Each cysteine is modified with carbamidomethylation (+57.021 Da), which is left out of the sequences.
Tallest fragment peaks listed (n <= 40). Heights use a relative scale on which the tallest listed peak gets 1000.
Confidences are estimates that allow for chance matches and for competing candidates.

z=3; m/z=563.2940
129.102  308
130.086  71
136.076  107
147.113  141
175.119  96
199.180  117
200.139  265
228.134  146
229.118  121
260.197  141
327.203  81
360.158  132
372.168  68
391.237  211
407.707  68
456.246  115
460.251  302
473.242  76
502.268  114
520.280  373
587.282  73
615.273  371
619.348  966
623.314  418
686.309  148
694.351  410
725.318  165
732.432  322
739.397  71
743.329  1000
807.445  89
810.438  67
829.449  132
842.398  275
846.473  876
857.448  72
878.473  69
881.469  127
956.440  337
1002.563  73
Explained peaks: 147.113 = y1, 260.197 = y2, 391.237 = y3, 520.280 = y4, 619.348 = y5, 732.432 = y6, 846.473 = y7, 1002.563 = y9, 615.273 = b6, 686.309 = b7, 743.329 = b8, 372.168 = b8^2, 842.398 = b9, 956.440 = b10, 129.102 = y1-18, 130.086 = y1-17, 502.268 = y4-18, 829.449 = y7-17, 725.318 = b8-18, 200.139 = int(NI-28), 228.134 = int(NI), 229.118 = int(VE), 327.203 = int(VNI), 360.158 = int(VEM), 456.246 = int(NIVE), 473.242 = int(IVEM)
First choice: KQGDGEAGVNIVEMLK
Certainty: high
Mods: none
Molecular formula: C71H122N20O25S
Intensity explained: 77%
Bond coverage: 10 of 15
Neutral mass: 1686.860 Da
Order not fixed by the main ion series: K1-E6

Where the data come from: Sample organism: Homo sapiens. These are HCD spectra.